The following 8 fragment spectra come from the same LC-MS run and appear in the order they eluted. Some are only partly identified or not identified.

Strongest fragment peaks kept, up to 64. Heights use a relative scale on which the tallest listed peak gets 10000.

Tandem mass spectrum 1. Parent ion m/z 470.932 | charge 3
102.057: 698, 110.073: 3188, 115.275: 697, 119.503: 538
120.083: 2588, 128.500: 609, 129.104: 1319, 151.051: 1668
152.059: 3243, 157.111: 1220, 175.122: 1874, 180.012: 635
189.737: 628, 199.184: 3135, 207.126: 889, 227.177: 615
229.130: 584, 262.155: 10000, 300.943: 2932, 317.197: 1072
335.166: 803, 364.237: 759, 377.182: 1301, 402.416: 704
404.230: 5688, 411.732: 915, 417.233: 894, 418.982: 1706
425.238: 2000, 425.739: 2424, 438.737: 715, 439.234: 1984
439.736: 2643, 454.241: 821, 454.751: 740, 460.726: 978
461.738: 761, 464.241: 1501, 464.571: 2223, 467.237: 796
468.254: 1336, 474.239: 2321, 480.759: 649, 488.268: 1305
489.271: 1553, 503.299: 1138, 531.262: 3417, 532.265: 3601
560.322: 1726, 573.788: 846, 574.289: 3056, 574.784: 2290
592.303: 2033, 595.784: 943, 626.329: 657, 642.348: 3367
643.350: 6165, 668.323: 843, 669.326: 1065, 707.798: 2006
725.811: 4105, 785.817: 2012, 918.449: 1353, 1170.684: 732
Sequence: LIHKN(+0.98)NEGVSAAR as its M+1 isotope
Reliability: toss-up, 50%
Other possibilities: LIHKNN(+0.98)EGVSAAR as its M+1 isotope [long shot, 35%]
Species: Carnobacterium divergens
Ion assignments for the first candidate: imm(E) 102.057, imm(H) 110.073, y1-H2O+ 157.111, y1+ 175.122, a2+ 199.184, b2+ 227.177, y2-NH3+ 229.130, y3+ 317.197, b3+ 364.237, y4+ 404.230, b8++ 454.241, y5+ 503.299, y6+ 560.322, y11++ 592.303, y9+ 918.449

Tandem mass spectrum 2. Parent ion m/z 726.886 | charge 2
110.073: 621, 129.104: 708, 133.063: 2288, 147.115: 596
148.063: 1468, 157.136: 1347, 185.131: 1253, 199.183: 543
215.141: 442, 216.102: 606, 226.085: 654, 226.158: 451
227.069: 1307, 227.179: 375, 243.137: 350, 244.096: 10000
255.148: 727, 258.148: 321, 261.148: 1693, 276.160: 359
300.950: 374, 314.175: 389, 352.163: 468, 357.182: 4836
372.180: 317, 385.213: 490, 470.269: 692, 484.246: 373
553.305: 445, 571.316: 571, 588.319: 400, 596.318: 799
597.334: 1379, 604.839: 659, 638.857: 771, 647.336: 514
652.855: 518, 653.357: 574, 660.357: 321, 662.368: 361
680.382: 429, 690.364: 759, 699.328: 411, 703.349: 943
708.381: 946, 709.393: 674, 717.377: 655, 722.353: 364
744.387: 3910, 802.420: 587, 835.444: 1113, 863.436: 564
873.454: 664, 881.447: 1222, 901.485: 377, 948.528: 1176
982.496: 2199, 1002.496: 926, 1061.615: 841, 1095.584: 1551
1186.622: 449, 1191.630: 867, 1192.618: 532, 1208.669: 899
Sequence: DQLLTHPKEELE as its M+1 isotope
Reliability: near certain, 99%
Other possibilities: nothing close
Elemental formula: C63H102N16O23
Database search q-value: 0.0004
Species: Carnobacterium divergens
Residues the ladder does not order: D1-Q2, K8-E10
Ion assignments: imm(H) 110.073, y1+ 148.063, internal-LL-CO 199.183, internal-LT 215.141, a2+ 216.102, b2-H2O+ 226.085, internal-PK 226.158, b2-NH3+ 227.069, internal-LL 227.179, y2-H2O+ 243.137, b2+ 244.096, internal-KE 258.148, y2+ 261.148, b3+ 357.182, y3-H2O+ 372.180, b4+ 470.269, internal-PKEE 484.246, b5-H2O+ 553.305, b5+ 571.316, b10++ 596.318, internal-PKEEL 597.334, y10++ 604.839, y5+ 647.336, b11++ 652.855, b11++ isotope 653.357, y11-NH3++ 660.357, a6+ 680.382, b6-H2O+ 690.364, b6+ 708.381, precursor-H2O++ 717.377, y6+ 744.387, y7-H2O+ 863.436, y7+ 881.447, y8+ 982.496, y9+ 1095.584, y10+ 1208.669

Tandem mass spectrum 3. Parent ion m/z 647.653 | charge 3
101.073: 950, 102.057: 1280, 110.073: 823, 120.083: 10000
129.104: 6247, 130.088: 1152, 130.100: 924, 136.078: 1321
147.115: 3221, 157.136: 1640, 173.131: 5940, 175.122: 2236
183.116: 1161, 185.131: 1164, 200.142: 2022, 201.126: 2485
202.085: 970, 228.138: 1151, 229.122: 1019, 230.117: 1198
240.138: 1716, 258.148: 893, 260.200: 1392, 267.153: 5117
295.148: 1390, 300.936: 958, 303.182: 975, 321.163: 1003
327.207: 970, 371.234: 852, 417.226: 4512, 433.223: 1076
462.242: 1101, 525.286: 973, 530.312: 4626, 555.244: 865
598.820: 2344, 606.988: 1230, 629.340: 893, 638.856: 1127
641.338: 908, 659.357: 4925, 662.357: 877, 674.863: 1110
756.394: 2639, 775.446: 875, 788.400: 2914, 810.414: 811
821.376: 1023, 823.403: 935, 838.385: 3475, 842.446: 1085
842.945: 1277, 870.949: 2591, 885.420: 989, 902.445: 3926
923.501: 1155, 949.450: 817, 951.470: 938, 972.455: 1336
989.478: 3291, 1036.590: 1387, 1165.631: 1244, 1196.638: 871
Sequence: FFDKEGNISNEEINQR as its M+1 isotope
Reliability: near certain, 99%
Other possibilities: nothing close
Elemental formula: C83H126N24O30
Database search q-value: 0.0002
Species: Carnobacterium divergens
Residues the ladder does not order: D3-N7
Ion assignments: imm(Q) 101.073, imm(E) 102.057, imm(F) 120.083, internal-IS-CO 173.131, y1+ 175.122, internal-IS-H2O 183.116, internal-NI-CO 200.142, internal-IS 201.126, internal-SN 202.085, internal-NI 228.138, internal-KE-H2O 240.138, internal-KE 258.148, a2+ 267.153, b2+ 295.148, y2+ 303.182, y3+ 417.226, y4+ 530.312, y5+ 659.357, y6+ 788.400, y14++ 823.403, b7+ 838.385, y7-NH3+ 885.420, y7+ 902.445, b8+ 951.470, y8-NH3+ 972.455, y8+ 989.478

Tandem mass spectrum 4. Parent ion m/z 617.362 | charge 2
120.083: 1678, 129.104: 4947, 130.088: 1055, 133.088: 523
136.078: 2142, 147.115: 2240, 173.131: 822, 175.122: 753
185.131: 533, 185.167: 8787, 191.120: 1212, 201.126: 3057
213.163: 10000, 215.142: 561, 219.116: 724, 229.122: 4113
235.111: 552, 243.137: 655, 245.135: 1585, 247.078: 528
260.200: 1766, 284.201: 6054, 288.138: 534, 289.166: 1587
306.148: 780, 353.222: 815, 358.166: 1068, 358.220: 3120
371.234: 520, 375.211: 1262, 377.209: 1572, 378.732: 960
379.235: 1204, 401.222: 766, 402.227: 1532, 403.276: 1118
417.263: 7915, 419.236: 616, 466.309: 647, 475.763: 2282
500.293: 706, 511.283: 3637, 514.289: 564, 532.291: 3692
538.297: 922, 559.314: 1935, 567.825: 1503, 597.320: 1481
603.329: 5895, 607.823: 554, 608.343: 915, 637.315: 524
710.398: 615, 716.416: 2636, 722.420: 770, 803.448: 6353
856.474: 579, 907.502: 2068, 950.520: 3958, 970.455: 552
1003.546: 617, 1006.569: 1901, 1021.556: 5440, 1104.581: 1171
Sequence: VLAFSIAN(+0.98)NRK
Reliability: near certain, 98%
Other possibilities: nothing close
Elemental formula: C55H92N16O16
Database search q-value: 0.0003
Species: Carnobacterium divergens
Residues the ladder does not order: N9-R10
Ion assignments: imm(F) 120.083, y1-H2O+ 129.104, y1-NH3+ 130.088, y1+ 147.115, internal-SI-CO 173.131, internal-LA 185.131, a2+ 185.167, internal-AF-CO 191.120, internal-SI 201.126, b2+ 213.163, internal-AF 219.116, internal-FS 235.111, b3+ 284.201, internal-AFS-H2O 288.138, internal-AFS 306.148, y7++ 402.227, y3+ 417.263, internal-LAFS 419.236, y8++ 475.763, b5-H2O+ 500.293, y9++ 511.283, y4+ 532.291, y10-NH3++ 559.314, y10++ 567.825, y5+ 603.329, y6+ 716.416, y7+ 803.448, y8+ 950.520, y9-H2O+ 1003.546, y9+ 1021.556

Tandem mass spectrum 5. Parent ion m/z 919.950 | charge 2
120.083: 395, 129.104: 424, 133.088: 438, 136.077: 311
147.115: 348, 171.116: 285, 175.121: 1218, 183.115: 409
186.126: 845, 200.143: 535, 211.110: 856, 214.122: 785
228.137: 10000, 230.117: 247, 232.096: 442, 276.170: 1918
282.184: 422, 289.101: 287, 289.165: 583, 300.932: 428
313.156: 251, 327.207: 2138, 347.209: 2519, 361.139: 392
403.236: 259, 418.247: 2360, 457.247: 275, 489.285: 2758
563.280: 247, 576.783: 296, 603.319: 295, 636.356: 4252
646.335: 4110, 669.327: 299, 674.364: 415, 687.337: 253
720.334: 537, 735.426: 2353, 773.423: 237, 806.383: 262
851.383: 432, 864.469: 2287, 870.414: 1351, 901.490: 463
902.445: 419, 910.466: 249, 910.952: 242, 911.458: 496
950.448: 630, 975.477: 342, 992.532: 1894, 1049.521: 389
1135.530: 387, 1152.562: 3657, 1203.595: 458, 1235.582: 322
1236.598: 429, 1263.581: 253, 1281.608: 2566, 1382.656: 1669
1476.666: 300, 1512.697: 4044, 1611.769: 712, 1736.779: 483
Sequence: GIM(+15.99)NGIDAVVMASGNDTR as its M+2 isotope
Reliability: toss-up, 60%
Other possibilities: GIM(+15.99)N(+0.98)GIDAVVMASGNDTR as its M+1 isotope [long shot, 10%]; none of these [long shot, 30%]
Deamidation and a 13C precursor both add about 1 Da.
Ion assignments for the first candidate: b2+ 171.116, y1+ 175.121, y2+ 276.170, y7+ 720.334, y8+ 851.383, b9-NH3+ 870.414, y9+ 950.448, y10+ 1049.521, y12+ 1235.582

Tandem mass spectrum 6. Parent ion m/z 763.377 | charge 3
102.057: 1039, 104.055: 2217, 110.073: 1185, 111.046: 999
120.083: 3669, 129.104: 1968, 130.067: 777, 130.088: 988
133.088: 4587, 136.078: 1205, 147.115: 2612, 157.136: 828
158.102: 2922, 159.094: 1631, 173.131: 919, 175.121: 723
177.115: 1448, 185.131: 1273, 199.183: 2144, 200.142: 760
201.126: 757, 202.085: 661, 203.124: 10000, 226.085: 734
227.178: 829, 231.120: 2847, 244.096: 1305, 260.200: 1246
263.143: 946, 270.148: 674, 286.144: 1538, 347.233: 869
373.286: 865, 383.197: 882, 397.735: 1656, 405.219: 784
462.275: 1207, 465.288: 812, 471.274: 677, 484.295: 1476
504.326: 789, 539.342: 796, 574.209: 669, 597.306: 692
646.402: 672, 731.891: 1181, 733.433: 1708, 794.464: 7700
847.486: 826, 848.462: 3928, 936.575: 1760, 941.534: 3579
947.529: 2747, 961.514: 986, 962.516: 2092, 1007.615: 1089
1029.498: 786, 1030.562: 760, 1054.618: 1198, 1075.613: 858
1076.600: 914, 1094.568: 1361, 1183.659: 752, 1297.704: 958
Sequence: MVSNENEWNELFPNVHSLK as its M+1 isotope
Reliability: likely, 70%
Other possibilities: MVSNEN(+0.98)EWNELFPNVHSLK [long shot, 15%]; MVSN(+0.98)ENEWNELFPNVHSLK [long shot, 10%]
Deamidation and a 13C precursor both add about 1 Da.
Ion assignments for the first candidate: imm(E) 102.057, imm(M) 104.055, imm(H) 110.073, imm(F) 120.083, y1-H2O+ 129.104, y1-NH3+ 130.088, y1+ 147.115, imm(W) 159.094, internal-SL-CO 173.131, internal-SL 201.126, internal-SN 202.085, a2+ 203.124, internal-NE-H2O 226.085, b2+ 231.120, internal-NE 244.096, y2+ 260.200, y3+ 347.233, y7++ 397.735, y8++ 471.274, y4+ 484.295, y7+ 794.464, y8+ 941.534, y9+ 1054.618, y10+ 1183.659, y11+ 1297.704

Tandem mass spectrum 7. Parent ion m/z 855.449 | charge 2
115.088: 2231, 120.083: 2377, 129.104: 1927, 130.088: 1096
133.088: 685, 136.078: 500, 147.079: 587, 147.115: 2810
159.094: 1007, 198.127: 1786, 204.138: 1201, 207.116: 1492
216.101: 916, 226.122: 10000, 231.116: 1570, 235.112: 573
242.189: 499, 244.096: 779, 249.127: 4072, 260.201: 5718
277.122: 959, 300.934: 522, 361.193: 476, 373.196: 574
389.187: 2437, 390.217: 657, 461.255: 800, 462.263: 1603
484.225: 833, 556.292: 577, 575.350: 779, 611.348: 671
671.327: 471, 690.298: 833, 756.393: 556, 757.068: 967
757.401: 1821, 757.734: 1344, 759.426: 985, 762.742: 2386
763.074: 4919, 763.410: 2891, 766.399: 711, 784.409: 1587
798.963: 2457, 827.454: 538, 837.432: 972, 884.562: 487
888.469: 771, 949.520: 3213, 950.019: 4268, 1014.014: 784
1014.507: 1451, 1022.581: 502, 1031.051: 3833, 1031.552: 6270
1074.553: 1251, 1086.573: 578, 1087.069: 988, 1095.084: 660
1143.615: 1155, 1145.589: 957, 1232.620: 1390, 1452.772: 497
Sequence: LAFGMNVELDQIETK as its M+2 isotope
Reliability: toss-up, 40%
Other possibilities: none of these [toss-up, 60%]
Ion assignments: imm(F) 120.083, y1-NH3+ 130.088, y1+ 147.115, y9+ 1074.553

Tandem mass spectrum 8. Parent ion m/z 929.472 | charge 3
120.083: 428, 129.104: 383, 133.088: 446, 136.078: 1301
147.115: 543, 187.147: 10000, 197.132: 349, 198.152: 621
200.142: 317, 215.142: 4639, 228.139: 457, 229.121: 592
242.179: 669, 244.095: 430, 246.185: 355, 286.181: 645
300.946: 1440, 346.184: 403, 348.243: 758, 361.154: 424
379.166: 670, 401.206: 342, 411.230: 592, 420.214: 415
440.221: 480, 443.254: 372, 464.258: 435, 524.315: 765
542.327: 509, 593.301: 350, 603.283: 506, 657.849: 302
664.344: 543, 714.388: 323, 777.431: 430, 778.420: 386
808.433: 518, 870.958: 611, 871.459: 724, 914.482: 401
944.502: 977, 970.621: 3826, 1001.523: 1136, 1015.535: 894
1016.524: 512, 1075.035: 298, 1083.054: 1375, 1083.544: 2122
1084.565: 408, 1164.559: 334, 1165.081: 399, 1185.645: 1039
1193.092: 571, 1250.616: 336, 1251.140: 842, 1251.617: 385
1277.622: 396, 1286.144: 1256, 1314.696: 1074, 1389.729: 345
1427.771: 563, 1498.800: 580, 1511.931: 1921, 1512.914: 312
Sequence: TIADGYYNFNQAIEGITHLEASMVK as its M+1 isotope
Reliability: near certain, 99%
Other possibilities: nothing close
Elemental formula: C124H189N31O40S
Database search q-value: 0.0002
Species: Carnobacterium divergens
Residues the ladder does not order: T1-I2, N10-Q11, G15-I16, E20-A21, S22-M23
Ion assignments: imm(F) 120.083, y1-H2O+ 129.104, imm(Y) 136.078, y1+ 147.115, a2+ 187.147, b2-H2O+ 197.132, b2+ 215.142, internal-ADG 244.095, y2+ 246.185, b3+ 286.181, b4+ 401.206, b5-H2O+ 440.221, y4+ 464.258, b6-H2O+ 603.283, y12++ 657.849, y6+ 664.344, y13++ 714.388, y7+ 777.431, y16++ 870.958, y16++ isotope 871.459, y8+ 914.482, y17++ 944.502, y18++ 1001.523, y9+ 1015.535, y19++ 1083.054, y20++ 1164.559, y11+ 1185.645, y21++ 1193.092, y22++ 1250.616, y23-NH3++ 1277.622, y23++ 1286.144, y12+ 1314.696, y13+ 1427.771, y14+ 1498.800

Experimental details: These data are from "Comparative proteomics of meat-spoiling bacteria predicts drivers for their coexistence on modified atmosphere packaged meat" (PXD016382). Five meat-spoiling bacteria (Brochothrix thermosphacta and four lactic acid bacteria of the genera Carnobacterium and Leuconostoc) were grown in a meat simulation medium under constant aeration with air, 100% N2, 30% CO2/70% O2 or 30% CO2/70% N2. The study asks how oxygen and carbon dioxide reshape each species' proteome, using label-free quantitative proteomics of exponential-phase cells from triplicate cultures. The sample: material: bacterial cells; medium: meat simulation medium; time: exponential growth phase. The digesting enzyme was trypsin. Setup: Q Exactive HF-X, HCD.